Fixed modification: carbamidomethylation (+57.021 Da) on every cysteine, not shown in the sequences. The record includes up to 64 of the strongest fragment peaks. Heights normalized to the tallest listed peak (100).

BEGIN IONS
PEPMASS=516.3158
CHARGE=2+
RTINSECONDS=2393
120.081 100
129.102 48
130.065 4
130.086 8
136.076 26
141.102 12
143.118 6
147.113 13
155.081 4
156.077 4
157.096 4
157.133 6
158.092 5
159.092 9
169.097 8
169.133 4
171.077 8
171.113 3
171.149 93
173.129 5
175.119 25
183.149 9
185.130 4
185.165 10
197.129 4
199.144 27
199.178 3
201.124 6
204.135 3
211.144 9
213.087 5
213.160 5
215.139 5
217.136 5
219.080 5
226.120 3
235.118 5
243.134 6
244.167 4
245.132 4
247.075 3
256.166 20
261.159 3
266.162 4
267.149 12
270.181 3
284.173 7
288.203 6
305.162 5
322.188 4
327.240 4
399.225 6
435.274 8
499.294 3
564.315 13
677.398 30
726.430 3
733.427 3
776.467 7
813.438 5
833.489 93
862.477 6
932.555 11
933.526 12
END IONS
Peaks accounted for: 120.081 (immonium F); 171.149 (a2); 833.489 (y7); 129.102 (internal VG-CO); 677.398 (y5); 199.144 (b2); 175.119 (y1); 256.166 (b3); 564.315 (y4); 932.555 (y8); 185.165 (internal VI-CO); 435.274 (y3); 776.467 (y6); 243.134 (internal IE); 399.225 (internal GVIE); 305.162 (y2-NH3); 158.092 (y1-NH3); 215.139 (internal IE-CO); 213.160 (internal VI); 157.096 (internal VG); 322.188 (y2); 270.181 (internal GVI); 261.159 (internal LF)
Best hit: VVGVIELFR [0.99]
Modified residues: none; Chemical formula: C49H82N12O12; Error: -0.5 ppm; Explained intensity: 67%; Bonds covered: 8 of 8; From protein: ATP-binding cassette sub-family B member 5 (ABCB5, A0A8V0X873); Taxon: Gallus gallus; Measured neutral mass: 1030.617 Da

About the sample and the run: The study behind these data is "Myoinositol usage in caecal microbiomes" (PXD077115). Derived from Gallus gallus. Sample details: material: enrichment culture cell pellet from caecal digesta; treatment: 13C-labelled myo-inositol, 1 mM; dose: 1 mM; time: 8 hour incubation; medium: anaerobic minimal medium, 39 °C. Proteins were subjected to digestion with trypsin. Which instrument and fragmentation? Q Exactive HF and HCD.